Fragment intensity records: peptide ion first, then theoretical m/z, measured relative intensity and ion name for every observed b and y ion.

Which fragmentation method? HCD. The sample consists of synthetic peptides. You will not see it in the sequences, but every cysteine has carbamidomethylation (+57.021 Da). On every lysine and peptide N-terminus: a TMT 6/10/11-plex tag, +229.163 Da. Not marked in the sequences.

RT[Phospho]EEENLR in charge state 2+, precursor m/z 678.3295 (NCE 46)
175.12 = 100% [y1]
288.20 = 13% [y2]
386.27 = 15% [b1]
402.25 = 26% [y3]
531.29 = 24% [y4]
660.33 = 12% [y5]
789.37 = 15% [y6]

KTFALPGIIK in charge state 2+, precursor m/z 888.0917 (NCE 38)
376.28 = 77% [y1]
489.36 = 37% [y2]
510.34 = 14% [b5++]
602.44 = 7% [y3]
643.92 = 8% [b8++]
659.47 = 6% [y4]
688.48 = 16% [b2]
700.46 = 2% [b9++]
756.52 = 100% [y5]
835.54 = 23% [b3]
869.60 = 13% [y6]
906.58 = 60% [b4]
940.64 = 8% [y7]
1019.67 = 60% [b5]
1087.71 = 6% [y8]
1173.74 = 11% [b7]
1188.76 = 11% [y9]
1286.82 = 11% [b8]
1399.91 = 8% [b9]

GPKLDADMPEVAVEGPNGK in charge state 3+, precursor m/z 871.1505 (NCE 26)
322.70 = 8% [y4++]
351.21 = 5% [y5++]
376.28 = 5% [y1]
415.73 = 4% [y6++]
433.30 = 7% [y2]
465.27 = 5% [y7++]
485.31 = 35% [b5++]
520.83 = 3% [b6++]
547.34 = 3% [y3]
550.32 = 2% [y9++]
578.34 = 71% [b7++]
643.86 = 36% [b8++]
644.39 = 63% [y4]
663.37 = 14% [y11++]
692.39 = 7% [b9++]
701.41 = 86% [y5]
756.91 = 33% [b10++]
806.44 = 58% [b11++]
830.46 = 63% [y6]
841.96 = 100% [b12++]
891.50 = 76% [b13++]
929.53 = 25% [y7]
956.02 = 73% [b14++]
984.53 = 31% [b15++]
1000.56 = 24% [y8]
1099.63 = 4% [y9]
1155.68 = 5% [b7]
1228.67 = 7% [y10]
1286.72 = 9% [b8]
1325.73 = 9% [y11]
1456.77 = 4% [y12]

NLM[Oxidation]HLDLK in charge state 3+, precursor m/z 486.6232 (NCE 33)
344.21 = 9% [b1]
359.24 = 2% [y4++]
371.20 = 65% [b4++]
376.28 = 43% [y1]
427.77 = 13% [y5++]
457.30 = 33% [b2]
485.25 = 31% [b6++]
489.36 = 71% [y2]
501.29 = 2% [y6++]
541.80 = 2% [b7++]
604.39 = 100% [y3]
717.47 = 36% [y4]
741.39 = 14% [b4]
854.53 = 3% [y5]

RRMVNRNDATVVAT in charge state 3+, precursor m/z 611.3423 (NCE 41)
120.07 = 100% [y1]
191.10 = 51% [y2]
271.69 = 8% [b2++]
386.27 = 8% [b1]
521.82 = 18% [b6++]
578.84 = 12% [b7++]
636.35 = 39% [b8++]
671.87 = 17% [b9++]
722.39 = 35% [b10++]
771.93 = 75% [b11++]
821.46 = 21% [b12++]